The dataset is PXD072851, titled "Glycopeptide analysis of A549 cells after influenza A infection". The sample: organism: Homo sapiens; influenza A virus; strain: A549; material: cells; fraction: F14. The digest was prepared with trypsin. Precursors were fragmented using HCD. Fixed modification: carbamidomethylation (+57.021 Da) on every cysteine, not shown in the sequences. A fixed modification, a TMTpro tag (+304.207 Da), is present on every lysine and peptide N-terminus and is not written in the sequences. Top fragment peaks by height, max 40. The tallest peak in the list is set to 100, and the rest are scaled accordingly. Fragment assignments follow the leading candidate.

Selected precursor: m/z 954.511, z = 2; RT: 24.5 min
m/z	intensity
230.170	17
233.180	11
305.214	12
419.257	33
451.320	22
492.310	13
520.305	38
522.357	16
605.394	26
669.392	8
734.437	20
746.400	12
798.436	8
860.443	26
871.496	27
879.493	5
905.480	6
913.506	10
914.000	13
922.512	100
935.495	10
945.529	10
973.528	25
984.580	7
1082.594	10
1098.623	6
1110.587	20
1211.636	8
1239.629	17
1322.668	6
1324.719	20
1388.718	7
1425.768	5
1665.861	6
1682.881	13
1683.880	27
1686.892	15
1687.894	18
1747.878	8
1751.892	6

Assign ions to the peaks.
* 305.214 = tag ion
* 419.257 = b1+
* 451.320 = y1+
* 492.310 = a2+
* 520.305 = b2+
* 522.357 = y2+
* 605.394 = y3-CH4SO+
* 669.392 = y3+
* 734.437 = y4-CH4SO+
* 746.400 = b4+
* 798.436 = y4+
* 860.443 = b5+
* 871.496 = y5-CH4SO+
* 922.512 = prec-CH4SO++
* 935.495 = y5+
* 945.529 = a6+
* 973.528 = b6+
* 984.580 = y6-CH4SO+
* 1082.594 = a7+
* 1098.623 = y7-CH4SO+
* 1110.587 = b7+
* 1211.636 = a8+
* 1239.629 = b8+
* 1322.668 = b9-CH4SO+
* 1324.719 = y9-CH4SO+
* 1388.718 = y9+
* 1425.768 = y10-CH4SO+

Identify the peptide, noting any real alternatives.
NTPENLHEM(ox)AK
Confidence in the match: secure, 99%

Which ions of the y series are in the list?
y1, y2, y3, y4, y5 and y9.

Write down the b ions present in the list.
b1, b2, b4, b5, b6, b7 and b8.